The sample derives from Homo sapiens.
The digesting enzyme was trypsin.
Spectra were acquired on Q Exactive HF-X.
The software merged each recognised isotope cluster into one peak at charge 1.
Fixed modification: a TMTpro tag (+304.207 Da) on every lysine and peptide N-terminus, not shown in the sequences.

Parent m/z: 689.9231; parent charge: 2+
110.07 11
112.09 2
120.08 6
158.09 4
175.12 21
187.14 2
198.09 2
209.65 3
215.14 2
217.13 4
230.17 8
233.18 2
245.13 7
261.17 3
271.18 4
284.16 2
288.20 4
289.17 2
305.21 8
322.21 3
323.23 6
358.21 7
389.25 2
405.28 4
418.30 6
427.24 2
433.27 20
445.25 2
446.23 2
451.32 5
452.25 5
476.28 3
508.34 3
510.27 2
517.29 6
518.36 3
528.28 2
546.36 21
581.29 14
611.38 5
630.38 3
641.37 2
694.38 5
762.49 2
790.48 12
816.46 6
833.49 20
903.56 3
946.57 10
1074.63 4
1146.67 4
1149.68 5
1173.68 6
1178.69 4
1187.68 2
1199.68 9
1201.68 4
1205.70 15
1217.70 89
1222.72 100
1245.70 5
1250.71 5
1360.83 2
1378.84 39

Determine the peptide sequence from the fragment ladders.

The precursor, m/z 689.9231 with charge state 2+, has neutral mass 1377.832 Da.

The y series goes from the C-terminus, and its starting value is water plus a proton (19.018):
y1 175.12: +156.10 = R
y2 288.20: +113.08 = L/I
y3 389.25: +101.05 = T
y4 476.28: +87.03 = S
y? 833.49: +357.21 = a gap (residues unknown)
y? 946.57: +113.08 = L/I
Going from the last y ion to the whole peptide (MH+): 432.27 = Q with the terminal +304.21

b series, reading in from the N-terminus, initial value a proton (1.007):
b1 433.27: +432.26 = Q with the terminal +304.21
b2 546.36: +113.09 = L/I
b4 790.48: +244.12 = a gap (could be F + P, or L/I + M, in either order)
b5 903.56: +113.08 = L/I

Together the steps give QL[gap 244.12]LSTLR, with each open stretch written as its mass. L stands for leucine or isoleucine, which have the same mass.

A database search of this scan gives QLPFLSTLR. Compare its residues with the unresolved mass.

244.12 = PF (calculated 244.121)
The whole peptide comes to 1377.830 Da, against 1377.832 measured.

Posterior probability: 0.99
Peak labels:
175.12  y1
288.20  y2
389.25  y3
476.28  y4
833.49  y7
946.57  y8
433.27  b1
546.36  b2
790.48  b4
903.56  b5
158.09  y1-NH3
271.18  y2-NH3
816.46  y7-NH3
405.28  a1
518.36  a2
762.49  a4
1378.84  precursor
358.21  internal-LPF
445.25  internal-PFLS
112.09  R-NH3 immonium
120.08  F immonium
305.21  intact tag